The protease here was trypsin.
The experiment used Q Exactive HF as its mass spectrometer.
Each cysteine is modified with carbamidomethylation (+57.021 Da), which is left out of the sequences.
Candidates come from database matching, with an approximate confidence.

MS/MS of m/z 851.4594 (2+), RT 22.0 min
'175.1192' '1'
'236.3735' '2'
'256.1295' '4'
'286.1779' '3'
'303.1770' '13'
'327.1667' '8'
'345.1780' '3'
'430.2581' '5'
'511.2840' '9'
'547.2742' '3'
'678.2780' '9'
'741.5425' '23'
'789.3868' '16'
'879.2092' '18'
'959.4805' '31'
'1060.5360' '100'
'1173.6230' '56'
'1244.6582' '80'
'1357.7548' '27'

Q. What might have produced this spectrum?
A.
1. TATALALTAVKNEDQR (prob. 99%)

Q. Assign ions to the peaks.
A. {"y9": 1060.5360, "y11": 1244.6582, "y10": 1173.6230, "y8": 959.4805, "y12": 1357.7548, "y6": 789.3868, "y2": 303.1770, "b6-H2O": 511.2840, "b4-H2O": 327.1667, "b3-H2O": 256.1295, "internal TAL": 286.1779, "b4": 345.1780, "y1": 175.1192}

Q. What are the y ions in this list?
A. y1, y2, y6, y8, y9, y10, y11 and y12.